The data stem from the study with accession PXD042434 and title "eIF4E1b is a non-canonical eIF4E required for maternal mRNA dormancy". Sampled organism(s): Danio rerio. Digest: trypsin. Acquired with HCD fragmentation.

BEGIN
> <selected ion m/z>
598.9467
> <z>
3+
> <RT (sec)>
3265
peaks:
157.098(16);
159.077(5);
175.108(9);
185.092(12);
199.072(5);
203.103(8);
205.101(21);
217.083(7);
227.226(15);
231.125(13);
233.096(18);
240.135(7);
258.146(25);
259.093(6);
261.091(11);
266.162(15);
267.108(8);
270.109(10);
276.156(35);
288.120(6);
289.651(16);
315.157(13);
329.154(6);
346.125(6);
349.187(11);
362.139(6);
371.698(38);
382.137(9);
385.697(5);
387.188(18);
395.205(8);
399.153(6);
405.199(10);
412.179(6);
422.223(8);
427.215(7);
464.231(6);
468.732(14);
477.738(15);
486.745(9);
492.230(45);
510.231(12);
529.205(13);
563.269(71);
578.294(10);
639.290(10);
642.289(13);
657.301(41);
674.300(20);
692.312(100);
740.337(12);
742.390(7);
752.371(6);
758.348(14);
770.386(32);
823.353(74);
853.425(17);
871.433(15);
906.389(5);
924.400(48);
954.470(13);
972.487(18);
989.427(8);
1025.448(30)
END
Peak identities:
276.156: y2+
405.199: y3+
203.103: y3++
492.230: y4+
563.269: y5+
692.312: y6+
823.353: y7+
412.179: y7++
924.400: y8+
1025.448: y9+
266.162: b2+
395.205: b3+
510.231: b4+
657.301: b5+
329.154: b5++
770.386: b6+
385.697: b6++
871.433: b7+
972.487: b8+
486.745: b8++
258.146: y2-H2O+
387.188: y3-H2O+
674.300: y6-H2O+
906.389: y8-H2O+
639.290: b5-H2O+
752.371: b6-H2O+
853.425: b7-H2O+
427.215: b7-H2O++
954.470: b8-H2O+
477.738: b8-H2O++
742.390: a6+
159.077: int AS
199.072: int SE-H2O
205.101: int TM-CO
217.083: int SE
233.096: int TM
259.093: int EE
261.091: int ME
267.108: int HE
270.109: int EAS-H2O
288.120: int EAS
346.125: int SEE
362.139: int TME
382.137: int HED
529.205: int HEDF
Best candidate: KHEDFLTTMEASEEK
Confidence: 99%
Modified residues: none; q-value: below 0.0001; Protein: Spectrin beta chain (sptbn2, A0AB32TRJ9); Position in protein: 1213-1227; Protein's organism: Danio rerio; Precursor neutral mass: 1793.818 Da; Order not shown by the fragments: K1-H2, E14-K15